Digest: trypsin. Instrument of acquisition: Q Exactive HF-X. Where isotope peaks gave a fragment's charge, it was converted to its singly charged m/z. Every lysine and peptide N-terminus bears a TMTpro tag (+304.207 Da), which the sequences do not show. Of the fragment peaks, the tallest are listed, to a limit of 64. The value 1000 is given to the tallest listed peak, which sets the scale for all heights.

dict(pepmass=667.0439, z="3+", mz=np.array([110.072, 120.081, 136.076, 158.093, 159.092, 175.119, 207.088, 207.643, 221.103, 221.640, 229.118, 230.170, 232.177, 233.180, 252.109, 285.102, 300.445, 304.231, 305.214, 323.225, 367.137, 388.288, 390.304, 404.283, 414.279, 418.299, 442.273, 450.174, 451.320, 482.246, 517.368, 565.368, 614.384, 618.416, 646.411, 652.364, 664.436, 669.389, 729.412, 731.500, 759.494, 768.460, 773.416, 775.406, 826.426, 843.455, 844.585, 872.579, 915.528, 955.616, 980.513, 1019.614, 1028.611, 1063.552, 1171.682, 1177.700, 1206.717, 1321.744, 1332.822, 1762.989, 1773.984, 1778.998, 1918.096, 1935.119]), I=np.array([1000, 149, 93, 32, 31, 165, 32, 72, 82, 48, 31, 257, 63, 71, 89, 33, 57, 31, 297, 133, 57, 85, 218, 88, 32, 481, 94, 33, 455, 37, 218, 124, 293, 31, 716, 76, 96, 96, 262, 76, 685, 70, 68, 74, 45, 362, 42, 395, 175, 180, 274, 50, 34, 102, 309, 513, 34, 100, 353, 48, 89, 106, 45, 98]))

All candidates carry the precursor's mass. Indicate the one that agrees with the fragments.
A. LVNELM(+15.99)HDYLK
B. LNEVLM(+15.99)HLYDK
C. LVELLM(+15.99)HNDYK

Answer: C (LVELLM(+15.99)HNDYK). Compare the matched b and y ions: 3 for A, 3 for B and 11 for C.

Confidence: 99%
Peak labels: 451.320 -> y1 +K, 614.384 -> y2 +Y, 729.412 -> y3 +D, 843.455 -> y4 +N, 980.513 -> y5 +H, 418.299 -> b1 +L, 517.368 -> b2 +V, 646.411 -> b3 +E, 759.494 -> b4 +L, 872.579 -> b5 +L, 1019.614 -> b6 +M(+15.99), 826.426 -> y4-NH3, 482.246 -> y5-NH3++, 1063.552 -> y6-CH4SO, 955.616 -> b6-CH4SO, 1206.717 -> b8-CH4SO, 1321.744 -> b9-CH4SO, 390.304 -> a1, 618.416 -> a3, 731.500 -> a4, 844.585 -> a5, 229.118 -> int VE, 252.109 -> int HN, 285.102 -> int M(+15.99)H, 367.137 -> int HND, 110.072 -> immonium H, 136.076 -> immonium Y, 305.214 -> intact tag